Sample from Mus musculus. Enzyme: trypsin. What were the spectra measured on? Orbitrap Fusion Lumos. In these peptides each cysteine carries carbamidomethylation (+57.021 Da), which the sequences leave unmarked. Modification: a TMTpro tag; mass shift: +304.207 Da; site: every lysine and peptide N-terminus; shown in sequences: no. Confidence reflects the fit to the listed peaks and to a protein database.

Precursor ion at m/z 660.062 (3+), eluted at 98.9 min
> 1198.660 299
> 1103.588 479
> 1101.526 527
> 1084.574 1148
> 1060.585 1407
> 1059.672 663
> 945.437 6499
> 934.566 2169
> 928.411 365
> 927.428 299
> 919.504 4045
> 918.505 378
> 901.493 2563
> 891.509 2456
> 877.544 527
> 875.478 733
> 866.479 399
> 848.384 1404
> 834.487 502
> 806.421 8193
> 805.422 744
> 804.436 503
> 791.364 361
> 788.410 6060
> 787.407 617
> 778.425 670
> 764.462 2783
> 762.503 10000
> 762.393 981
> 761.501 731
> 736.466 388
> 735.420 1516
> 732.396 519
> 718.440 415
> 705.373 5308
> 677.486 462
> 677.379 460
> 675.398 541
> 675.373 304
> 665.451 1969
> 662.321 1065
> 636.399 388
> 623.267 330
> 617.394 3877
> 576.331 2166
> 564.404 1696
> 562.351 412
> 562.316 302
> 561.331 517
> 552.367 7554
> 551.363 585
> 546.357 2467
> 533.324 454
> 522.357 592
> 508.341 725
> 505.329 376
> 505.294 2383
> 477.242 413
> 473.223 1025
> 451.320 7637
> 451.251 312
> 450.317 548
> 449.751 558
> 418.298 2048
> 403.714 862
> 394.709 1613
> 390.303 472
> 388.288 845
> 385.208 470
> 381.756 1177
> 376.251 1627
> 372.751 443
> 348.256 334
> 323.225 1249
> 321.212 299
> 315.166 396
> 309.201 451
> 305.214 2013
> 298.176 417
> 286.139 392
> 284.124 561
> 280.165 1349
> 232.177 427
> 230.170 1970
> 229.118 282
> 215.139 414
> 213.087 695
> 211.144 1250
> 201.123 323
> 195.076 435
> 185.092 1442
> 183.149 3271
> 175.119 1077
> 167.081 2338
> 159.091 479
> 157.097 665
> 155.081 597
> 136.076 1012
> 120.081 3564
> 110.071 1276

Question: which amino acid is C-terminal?
Lysine (K).

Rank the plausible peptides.
AEAETLPSLPITK, probability 0.99

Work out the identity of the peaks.
157.097 → internal-PS-CO
167.081 → internal-PS-H2O
183.149 → internal-LP-CO
185.092 → internal-PS
201.123 → internal-SL
211.144 → internal-LP
215.139 → internal-TL
280.165 → internal-LPS-H2O
298.176 → internal-LPS
305.214 → intact tag
348.256 → a1+
372.751 → y4-H2O++
376.251 → b1+
381.756 → y4++
451.320 → y1+
505.294 → b2+
552.367 → y2+
576.331 → b3+
665.451 → y3+
677.379 → a4+
705.373 → b4+
762.503 → y4+
778.425 → a5+
788.410 → b5-H2O+
806.421 → b5+
891.509 → a6+
901.493 → b6-H2O+
919.504 → b6+
1059.672 → y7+
1103.588 → b8+
1198.660 → b9-H2O+